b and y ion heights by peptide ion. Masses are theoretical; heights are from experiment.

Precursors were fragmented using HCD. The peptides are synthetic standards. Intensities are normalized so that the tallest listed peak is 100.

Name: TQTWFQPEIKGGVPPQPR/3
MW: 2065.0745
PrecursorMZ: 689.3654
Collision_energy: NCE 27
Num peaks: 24
175.119 5 y1
230.114 32 b2
272.172 2 y2
297.672 8 y5²⁺
331.161 11 b3
468.275 5 y9²⁺
497.283 2 y4
524.817 5 y10²⁺
594.336 28 y5
637.864 34 y12²⁺
664.309 2 b5
687.346 2 b12²⁺
701.894 10 y13²⁺
750.426 3 y7
775.428 30 y14²⁺
792.367 2 b6
807.447 15 y8
868.468 35 y15²⁺
918.991 100 y16²⁺
935.542 5 y9
1018.463 1 b8
1048.626 2 y10
1274.722 14 y12
1472.753 1 b13

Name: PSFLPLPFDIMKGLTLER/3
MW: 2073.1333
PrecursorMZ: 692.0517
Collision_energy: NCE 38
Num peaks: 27
175.119 62 y1
185.092 50 b2
304.162 7 y2
332.160 51 b3
408.751 4 y7²⁺
417.246 22 y3
445.245 35 b4
518.293 14 y4
530.813 9 y9²⁺
542.297 5 b5
588.326 15 y10²⁺
631.377 6 y5
655.381 10 b6
661.860 16 y11²⁺
688.399 88 y6
710.387 100 y12²⁺
766.929 8 y13²⁺
815.455 4 y14²⁺
816.494 52 y7
899.503 4 b8
947.534 65 y8
1060.618 36 y9
1175.645 36 y10
1322.714 19 y11
1419.766 59 y12
1532.850 6 y13
1629.903 10 y14

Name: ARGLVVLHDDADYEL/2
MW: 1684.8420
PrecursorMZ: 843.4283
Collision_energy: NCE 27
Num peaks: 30
132.102 1 y1
228.146 2 b2
261.145 2 y2
285.167 1 b3
398.251 2 b4
423.769 4 b8²⁺
424.208 3 y3
481.283 7 b9²⁺
497.319 9 b5
538.796 18 b10²⁺
574.315 15 b11²⁺
596.388 19 b6
610.272 1 y5
631.828 100 b12²⁺
709.472 26 b7
713.360 36 b13²⁺
777.881 84 b14²⁺
840.326 1 y7
846.531 16 b8
961.558 6 b9
977.385 13 y8
1076.585 4 b10
1090.469 7 y9
1147.622 3 b11
1189.537 3 y10
1262.649 10 b12
1288.606 1 y11
1425.712 3 b13
1458.711 1 y13
1554.755 1 b14

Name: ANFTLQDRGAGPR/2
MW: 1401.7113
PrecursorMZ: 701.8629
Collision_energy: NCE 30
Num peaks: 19
175.119 25 y1
186.087 38 b2
272.172 10 y2
307.180 100 y6²⁺
329.193 12 y3
333.156 19 b3
364.694 9 y7²⁺
434.203 14 b4
457.252 30 y5
535.789 7 y10²⁺
547.287 10 b5
609.323 17 y11²⁺
613.353 59 y6
666.344 8 y12²⁺
675.346 6 b6
790.373 12 b7
1074.533 6 b10
1131.554 12 b11
1228.607 7 b12

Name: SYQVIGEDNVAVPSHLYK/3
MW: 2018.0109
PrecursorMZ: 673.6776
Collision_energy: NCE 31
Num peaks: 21
147.113 11 y1
251.103 17 b2
310.176 6 y2
372.706 12 y6²⁺
379.161 35 b3
423.260 4 y3
478.230 21 b4
560.319 4 y4
591.314 7 b5
647.351 5 y5
714.859 11 y13²⁺
744.404 100 y6
771.402 12 y14²⁺
820.936 6 y15²⁺
843.472 23 y7
884.965 3 y16²⁺
914.509 40 y8
1013.578 5 y9
1127.621 2 y10
1242.648 3 y11
1428.712 4 y13

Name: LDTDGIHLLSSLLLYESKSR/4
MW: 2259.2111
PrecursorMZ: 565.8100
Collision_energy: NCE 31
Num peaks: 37
175.119 3 y1
229.118 27 b2
239.143 1 y4²⁺
262.151 5 y2
303.664 1 y5²⁺
385.196 22 y6²⁺
390.246 6 y3
441.738 24 y7²⁺
477.278 30 y4
498.280 9 y8²⁺
549.314 9 y14³⁺
576.798 2 b11²⁺
598.338 2 y10²⁺
606.016 20 y16³⁺
606.321 52 y5
633.340 3 b12²⁺
641.854 12 y11²⁺
644.358 10 y17³⁺
678.041 32 y18³⁺
689.882 2 b13²⁺
698.396 12 y12²⁺
716.383 47 y19³⁺
752.357 9 b7
754.938 14 y13²⁺
769.384 100 y6
823.467 23 y14²⁺
865.441 7 b8
882.468 64 y7
908.520 3 y16²⁺
966.033 3 y17²⁺
995.552 16 y8
1108.636 2 y9
1152.589 15 b11
1265.674 15 b12
1282.700 2 y11
1378.758 6 b13
1395.784 3 y12

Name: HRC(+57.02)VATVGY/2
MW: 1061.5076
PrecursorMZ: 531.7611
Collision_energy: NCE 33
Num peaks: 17
182.081 53 y1
239.103 63 y2
277.137 14 b4²⁺
294.167 7 b2
312.655 37 b5²⁺
338.171 10 y3
363.179 100 b6²⁺
412.713 31 b7²⁺
439.219 1 y4
441.224 33 b8²⁺
454.198 3 b3
553.266 13 b4
624.303 35 b5
725.351 67 b6
824.420 40 b7
881.441 33 b8
925.456 6 y8

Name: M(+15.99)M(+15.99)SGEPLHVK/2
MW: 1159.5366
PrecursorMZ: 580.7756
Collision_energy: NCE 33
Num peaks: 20
147.113 26 y1
246.181 28 y2
295.078 51 b2
297.192 2 y5²⁺
382.110 7 b3
383.240 28 y3
433.740 1 y8²⁺
439.132 2 b4
458.189 28 b8²⁺
496.324 4 y4
507.258 9 y9²⁺
568.174 16 b5
593.377 87 y5
665.227 2 b6
722.420 6 y6
778.311 13 b7
779.441 43 y7
866.473 100 y8
915.370 8 b8
1013.508 9 y9

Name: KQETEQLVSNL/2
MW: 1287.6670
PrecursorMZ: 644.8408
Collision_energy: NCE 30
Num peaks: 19
132.102 6 y1
246.145 32 y2
257.161 3 b2
308.650 1 b5²⁺
333.177 33 y3
372.680 20 b6²⁺
386.203 7 b3
429.222 23 b7²⁺
432.245 5 y4
478.756 10 b8²⁺
487.251 6 b4
522.272 10 b9²⁺
545.329 2 y5
616.294 13 b5
744.352 56 b6
857.436 100 b7
956.505 59 b8
1043.537 15 b9
1157.580 5 b10

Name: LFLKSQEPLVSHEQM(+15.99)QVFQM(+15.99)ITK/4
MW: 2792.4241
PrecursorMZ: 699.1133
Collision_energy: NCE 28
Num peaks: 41
147.113 7 y1
248.160 8 y2
261.160 40 b2
361.245 5 y3
374.244 5 b3
392.207 12 y6²⁺
423.740 15 b7²⁺
472.266 22 b8²⁺
502.339 2 b4
508.280 8 y4
528.808 7 b9²⁺
546.295 9 b14³⁺
579.288 3 y9²⁺
595.306 21 b15³⁺
636.339 21 y5
637.993 9 b16³⁺
643.318 4 y10²⁺
649.994 25 y16³⁺
671.015 4 b17³⁺
693.008 14 y17³⁺
717.429 6 b6
754.909 5 b13²⁺
776.368 5 y12²⁺
783.407 100 y6
807.403 12 y20³⁺
811.736 3 b20³⁺
818.938 21 b14²⁺
819.884 21 y13²⁺
845.098 41 y21³⁺
846.472 39 b7
869.419 31 y14²⁺
882.475 17 y7
892.456 31 b15²⁺
894.121 18 y22³⁺
925.961 9 y15²⁺
956.485 36 b16²⁺
974.487 32 y16²⁺
1006.019 7 b17²⁺
1010.534 6 y8
1056.609 4 b9
1146.554 6 y19²⁺

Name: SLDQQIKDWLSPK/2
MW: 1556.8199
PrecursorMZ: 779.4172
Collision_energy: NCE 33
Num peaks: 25
147.113 15 y1
201.123 24 b2
244.166 100 y2
316.150 14 b3
331.198 49 y3
444.209 10 b4
444.282 6 y4
493.787 1 y8²⁺
557.816 2 y9²⁺
572.267 19 b5
621.846 11 y10²⁺
630.361 23 y5
679.359 23 y11²⁺
685.352 11 b6
706.364 1 b12²⁺
735.901 4 y12²⁺
745.388 18 y6
813.446 1 b7
873.483 30 y7
928.473 14 b8
986.567 21 y8
1227.637 5 b10
1242.684 3 y10
1314.669 7 b11
1357.711 8 y11

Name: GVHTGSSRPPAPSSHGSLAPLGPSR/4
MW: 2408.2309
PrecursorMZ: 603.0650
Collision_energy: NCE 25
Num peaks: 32
157.097 2 b2
175.119 4 y1
294.156 13 b3
313.685 33 y6²⁺
349.203 2 y7²⁺
359.204 5 y3
391.699 4 b8²⁺
395.204 6 b4
416.225 13 y4
485.908 4 b15³⁺
504.915 12 b16³⁺
524.270 2 b11²⁺
529.309 5 y5
533.926 27 b17³⁺
571.620 34 b18³⁺
595.299 100 b19³⁺
626.362 77 y6
659.829 2 b14²⁺
665.345 5 b21³⁺
672.352 14 y21³⁺
684.352 4 b22³⁺
697.399 13 y7
706.035 26 y22³⁺
728.358 3 b15²⁺
751.721 6 y23³⁺
800.385 4 b17²⁺
810.483 4 y8
814.431 3 y17²⁺
856.927 4 b18²⁺
892.445 14 b19²⁺
897.515 3 y9
954.537 5 y10

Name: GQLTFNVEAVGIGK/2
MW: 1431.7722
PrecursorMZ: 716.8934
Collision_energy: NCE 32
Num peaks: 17
147.113 8 y1
186.087 100 b2
204.134 33 y2
299.171 21 b3
317.218 6 y3
374.240 50 y4
400.219 10 b4
473.308 19 y5
517.287 1 y10²⁺
544.345 21 y6
673.388 32 y7
760.399 1 b7
772.456 21 y8
886.499 36 y9
1033.568 36 y10
1134.615 44 y11
1247.699 18 y12